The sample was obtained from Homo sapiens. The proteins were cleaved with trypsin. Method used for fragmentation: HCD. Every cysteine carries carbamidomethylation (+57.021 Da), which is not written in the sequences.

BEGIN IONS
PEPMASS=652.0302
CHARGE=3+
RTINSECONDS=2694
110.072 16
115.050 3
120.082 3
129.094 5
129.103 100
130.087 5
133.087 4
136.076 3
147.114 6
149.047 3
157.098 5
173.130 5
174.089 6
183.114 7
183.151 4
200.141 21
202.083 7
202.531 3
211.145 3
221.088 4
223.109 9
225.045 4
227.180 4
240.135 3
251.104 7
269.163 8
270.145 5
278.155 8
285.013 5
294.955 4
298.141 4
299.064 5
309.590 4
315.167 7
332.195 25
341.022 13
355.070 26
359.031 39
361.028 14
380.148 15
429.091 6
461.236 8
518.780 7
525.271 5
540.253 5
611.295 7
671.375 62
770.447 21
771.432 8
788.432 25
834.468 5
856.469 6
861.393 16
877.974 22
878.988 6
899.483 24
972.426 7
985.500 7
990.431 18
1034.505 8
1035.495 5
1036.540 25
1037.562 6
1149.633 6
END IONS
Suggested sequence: AKSYEILLHEVPIEGQK - 0.99
Precursor error: +6.0 ppm; Explained intensity: 61%; Backbone bonds with an ion: 10 of 16
Fragment annotation: 110.072 -> imm(H), 129.103 -> y1-H2O, 130.087 -> y1-NH3, 136.076 -> imm(Y), 147.114 -> y1, 183.114 -> b2-NH3, 183.151 -> internal PI-CO, 200.141 -> b2, 211.145 -> internal PI, 223.109 -> internal SY-CO, 251.104 -> internal SY, 269.163 -> b3-H2O, 270.145 -> b3-NH3, 315.167 -> y3-NH3, 332.195 -> y3, 380.148 -> internal SYE, 461.236 -> y4, 518.780 -> y9++, 525.271 -> internal PIEGQ, 671.375 -> y6, 770.447 -> y7, 788.432 -> b7-NH3, 834.468 -> y14++, 877.974 -> y15++, 899.483 -> y8, 1036.540 -> y9, 1149.633 -> y10